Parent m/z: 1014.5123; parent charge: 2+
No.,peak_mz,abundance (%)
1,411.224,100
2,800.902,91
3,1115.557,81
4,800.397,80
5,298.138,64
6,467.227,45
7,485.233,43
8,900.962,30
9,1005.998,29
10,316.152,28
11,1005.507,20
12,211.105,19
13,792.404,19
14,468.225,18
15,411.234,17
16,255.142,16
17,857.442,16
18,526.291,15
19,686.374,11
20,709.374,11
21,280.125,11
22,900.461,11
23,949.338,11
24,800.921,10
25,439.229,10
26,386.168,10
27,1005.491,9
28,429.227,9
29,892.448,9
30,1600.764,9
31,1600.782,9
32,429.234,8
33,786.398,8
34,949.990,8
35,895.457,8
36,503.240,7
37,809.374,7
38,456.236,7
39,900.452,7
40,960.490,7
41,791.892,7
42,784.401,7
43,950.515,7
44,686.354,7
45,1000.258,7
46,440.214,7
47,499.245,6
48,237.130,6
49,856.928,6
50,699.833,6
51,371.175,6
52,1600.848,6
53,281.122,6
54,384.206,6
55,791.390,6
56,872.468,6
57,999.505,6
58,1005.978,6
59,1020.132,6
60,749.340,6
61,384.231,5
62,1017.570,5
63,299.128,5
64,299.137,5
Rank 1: (ac)-SVSIPSNSVPSSASRFQVH (high)
PTMs: acetylation on the N-terminus | Formula: C87H138N26O30 | Calculated mass: 2027.0072 Da | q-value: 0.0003 | Species: Mus musculus | Residues the ladder does not order: S6-V9, P10-S14, R15-Q17, V18-H19
Peaks accounted for: 411.224: b4-H2O | 800.902: y15²⁺ 13C | 1115.557: y10 | 800.397: y15²⁺ | 298.138: b3-H2O | 485.233: internal PSNSV | 1005.998: parent-NH3²⁺ | 316.152: b3 | 1005.507: parent-H2O²⁺ | 211.105: b2-H2O | 255.142: y2 | 526.291: b5 | 686.374: y5 | 386.168: internal PSNS | 429.234: b4 | 949.990: y18²⁺ | 895.457: b9-H2O | 900.452: y17²⁺ | 791.892: y15-NH3²⁺ | 856.928: y16²⁺ | 699.833: y13-NH3²⁺ | 281.122: internal PSN-H2O | 791.390: y15-H2O²⁺ | 299.137: internal PSN

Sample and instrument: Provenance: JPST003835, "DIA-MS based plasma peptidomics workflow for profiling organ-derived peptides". The sample was prepared from Mus musculus. Experimental condition: material: kidney; extract: endogenous peptide extract. The peptides were not produced by a protease digestion step. The experiment used timsTOF HT as its mass spectrometer.